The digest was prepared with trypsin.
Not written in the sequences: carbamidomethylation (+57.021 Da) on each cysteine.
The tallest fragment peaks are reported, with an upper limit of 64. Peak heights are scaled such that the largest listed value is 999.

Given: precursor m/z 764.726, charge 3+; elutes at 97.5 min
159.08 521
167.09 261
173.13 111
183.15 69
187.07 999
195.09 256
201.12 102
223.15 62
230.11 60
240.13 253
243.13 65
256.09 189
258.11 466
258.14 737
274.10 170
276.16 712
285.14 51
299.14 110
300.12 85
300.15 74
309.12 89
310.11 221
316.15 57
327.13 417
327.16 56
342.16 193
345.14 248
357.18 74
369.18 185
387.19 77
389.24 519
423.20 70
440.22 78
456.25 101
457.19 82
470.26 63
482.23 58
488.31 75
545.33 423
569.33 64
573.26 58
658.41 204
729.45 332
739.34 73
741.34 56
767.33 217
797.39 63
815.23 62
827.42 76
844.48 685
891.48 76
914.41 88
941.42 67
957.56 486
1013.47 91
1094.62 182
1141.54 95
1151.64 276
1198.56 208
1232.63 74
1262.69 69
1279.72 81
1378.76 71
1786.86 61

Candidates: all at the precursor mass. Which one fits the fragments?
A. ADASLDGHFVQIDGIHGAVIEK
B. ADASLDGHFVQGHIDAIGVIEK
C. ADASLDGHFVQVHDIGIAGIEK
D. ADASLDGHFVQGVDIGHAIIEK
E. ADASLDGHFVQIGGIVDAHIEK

B, sequence ADASLDGHFVQGHIDAIGVIEK.

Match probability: 99%
Peaks accounted for:
159.08  a2
167.09  int. GH-CO
173.13  int. SL-CO
187.07  b2
195.09  int. GH
201.12  int. SL
230.11  a3
243.13  int. IE
256.09  int. DAS-H2O
258.11  b3
258.14  y2-H2O
274.10  int. DAS
276.16  y2
285.14  int. HF
300.15  int. IDA
310.11  int. DGH
316.15  int. SLD
327.13  b4-H2O
342.16  int. GHF
345.14  b4
357.18  int. DAIG
387.19  int. DASL
389.24  y3
423.20  int. LDGH
440.22  b5-H2O
457.19  int. DGHF
488.31  y4
545.33  y5
573.26  b6
658.41  y6
729.45  y7
739.34  a8
767.33  b8
844.48  y8
914.41  b9
957.56  y9
1013.47  b10
1094.62  y10
1141.54  b11
1151.64  y11
1198.56  b12
1262.69  y12-NH3
1279.72  y12
1378.76  y13
1786.86  b18-H2O